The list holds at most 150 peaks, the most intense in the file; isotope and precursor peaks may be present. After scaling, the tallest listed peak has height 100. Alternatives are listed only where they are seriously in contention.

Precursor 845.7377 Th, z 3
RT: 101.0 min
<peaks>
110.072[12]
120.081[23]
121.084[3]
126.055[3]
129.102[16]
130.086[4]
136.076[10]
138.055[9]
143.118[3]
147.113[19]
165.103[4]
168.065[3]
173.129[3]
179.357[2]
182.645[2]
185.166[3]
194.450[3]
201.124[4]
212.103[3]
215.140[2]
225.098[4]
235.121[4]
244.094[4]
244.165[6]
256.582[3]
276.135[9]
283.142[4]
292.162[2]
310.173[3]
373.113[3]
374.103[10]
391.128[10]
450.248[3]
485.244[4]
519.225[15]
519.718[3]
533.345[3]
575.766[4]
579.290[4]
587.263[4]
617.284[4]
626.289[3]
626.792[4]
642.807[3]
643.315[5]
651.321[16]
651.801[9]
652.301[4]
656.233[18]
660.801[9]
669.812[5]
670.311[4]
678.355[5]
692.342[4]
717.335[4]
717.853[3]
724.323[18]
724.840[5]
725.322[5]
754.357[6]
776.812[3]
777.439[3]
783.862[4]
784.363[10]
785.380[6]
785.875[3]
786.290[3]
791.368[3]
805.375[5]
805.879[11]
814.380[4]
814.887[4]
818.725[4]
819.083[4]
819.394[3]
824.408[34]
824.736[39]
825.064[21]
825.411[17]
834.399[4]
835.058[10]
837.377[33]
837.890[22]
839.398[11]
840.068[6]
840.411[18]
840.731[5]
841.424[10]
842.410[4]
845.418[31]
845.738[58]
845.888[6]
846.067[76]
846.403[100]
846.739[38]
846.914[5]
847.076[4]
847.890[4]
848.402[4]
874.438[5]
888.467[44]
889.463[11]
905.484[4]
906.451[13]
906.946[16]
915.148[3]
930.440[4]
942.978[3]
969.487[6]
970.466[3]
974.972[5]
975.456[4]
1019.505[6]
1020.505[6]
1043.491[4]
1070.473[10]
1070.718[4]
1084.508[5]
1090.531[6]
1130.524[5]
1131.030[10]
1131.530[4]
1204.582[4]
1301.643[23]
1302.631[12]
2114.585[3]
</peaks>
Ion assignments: 846.40 (prec+++ iso2) | 846.07 (prec+++ iso1) | 845.74 (prec+++) | 846.74 (prec+++ iso3) | 824.41 (y6-NH3) | 120.08 (F immonium) | 147.11 (y1) | 724.32 (b6) | 825.41 (y6-NH3 iso1) | 129.10 (y1-H2O) | 906.95 (y15++ iso1) | 519.23 (b9++) | 906.45 (y15++) | 110.07 (H immonium) | 1131.03 (y19++ iso1) | 136.08 (Y immonium) | 276.14 (b2) | 660.80 (b12-H2O++) | 840.07 (prec-NH3+++) | 1020.51 (y8-CH4SO) | 969.49 (y7) | 669.81 (b12++) | 974.97 (y16++) | 678.36 (y5) | 725.32 (b6 iso1) | 643.32 (y10++ iso1) | 1084.51 (y8) | 1130.52 (y19++) | 1043.49 (b18++) | 617.28 (b11-H2O++) | 783.86 (b14++) | 847.89 (b15++) | 670.31 (b12++ iso1) | 905.48 (y7-CH4SO) | 575.77 (b10++) | 626.79 (b11++ iso1) | 1131.53 (y19++ iso2) | 579.29 (y4) | 587.26 (b5) | 130.09 (y1-NH3) | 717.34 (b13-H2O++) | 485.24 (y7++) | 942.98 (y16-CH4SO++) | 121.08 (F immonium iso1) | 642.81 (y10++) | 626.29 (b11++) | 450.25 (y3)
Possible peptides:
  FQSSHHPTDITSLDQYVERM(ox)K	near certain
Modified residues: oxidation on M20
Chemical formula: C109H167N31O37S
Theoretical neutral mass: 2534.1860 Da
Precursor error: +2.1 ppm
Backbone bonds with an ion: 14 of 20
Protein match: Endoplasmin (HSP90B1, P14625)
Residues: 512-532
Species: Homo sapiens
Measured neutral mass: 2534.191 Da
Order not shown by the fragments: F1-Q2, S3-H5, P7-D9, R19-M20

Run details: The biological material was derived from Homo sapiens. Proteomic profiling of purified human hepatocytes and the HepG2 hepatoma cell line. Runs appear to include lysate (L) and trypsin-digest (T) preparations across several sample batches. Digestion was done with trypsin. Precursors were fragmented using HCD.